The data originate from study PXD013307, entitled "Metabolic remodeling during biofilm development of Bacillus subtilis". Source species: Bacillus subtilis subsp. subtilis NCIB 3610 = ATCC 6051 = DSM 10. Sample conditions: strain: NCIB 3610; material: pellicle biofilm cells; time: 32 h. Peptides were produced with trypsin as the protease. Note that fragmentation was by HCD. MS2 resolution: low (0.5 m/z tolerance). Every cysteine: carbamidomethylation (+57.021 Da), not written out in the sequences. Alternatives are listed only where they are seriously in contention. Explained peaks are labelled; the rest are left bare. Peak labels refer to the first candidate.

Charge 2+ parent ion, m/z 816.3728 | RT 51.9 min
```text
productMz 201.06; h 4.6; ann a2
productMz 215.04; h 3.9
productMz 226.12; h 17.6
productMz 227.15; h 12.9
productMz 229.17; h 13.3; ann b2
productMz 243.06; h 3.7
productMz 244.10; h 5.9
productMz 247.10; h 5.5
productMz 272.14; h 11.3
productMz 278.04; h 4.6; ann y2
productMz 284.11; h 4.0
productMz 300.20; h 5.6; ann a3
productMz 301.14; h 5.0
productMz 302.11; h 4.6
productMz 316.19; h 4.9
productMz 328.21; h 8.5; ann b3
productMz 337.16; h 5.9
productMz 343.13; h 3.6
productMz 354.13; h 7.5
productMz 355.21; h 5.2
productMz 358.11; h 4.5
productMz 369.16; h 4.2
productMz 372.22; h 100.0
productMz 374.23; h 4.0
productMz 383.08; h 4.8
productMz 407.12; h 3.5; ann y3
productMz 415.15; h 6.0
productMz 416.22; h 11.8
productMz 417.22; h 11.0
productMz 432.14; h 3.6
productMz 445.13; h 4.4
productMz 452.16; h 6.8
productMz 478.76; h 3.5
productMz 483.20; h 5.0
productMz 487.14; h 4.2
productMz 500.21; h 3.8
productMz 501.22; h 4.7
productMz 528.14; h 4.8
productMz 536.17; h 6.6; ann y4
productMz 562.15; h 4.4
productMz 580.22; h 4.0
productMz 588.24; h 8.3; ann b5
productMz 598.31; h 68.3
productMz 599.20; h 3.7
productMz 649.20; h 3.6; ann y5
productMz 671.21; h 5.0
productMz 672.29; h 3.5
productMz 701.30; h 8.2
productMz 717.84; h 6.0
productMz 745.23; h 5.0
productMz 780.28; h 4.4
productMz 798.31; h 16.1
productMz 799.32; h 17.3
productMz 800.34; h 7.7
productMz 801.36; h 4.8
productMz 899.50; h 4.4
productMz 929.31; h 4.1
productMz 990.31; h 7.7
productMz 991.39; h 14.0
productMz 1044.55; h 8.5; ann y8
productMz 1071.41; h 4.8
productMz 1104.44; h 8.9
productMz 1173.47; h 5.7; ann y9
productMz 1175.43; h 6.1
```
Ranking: {"IDVMETYMLEEMK": "90%"}
Formula: C70H114N14O24S3
Theoretical neutral mass: 1630.7293 Da
Mass error: +1.1 ppm
Matched intensity: 13%
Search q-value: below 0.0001
Source protein: Putative hydrolase YbfO (ybfO, O31455)
Precursor neutral mass: 1630.731 Da
Stretches of unproven order: I1-D2, T6-M8, M12-K13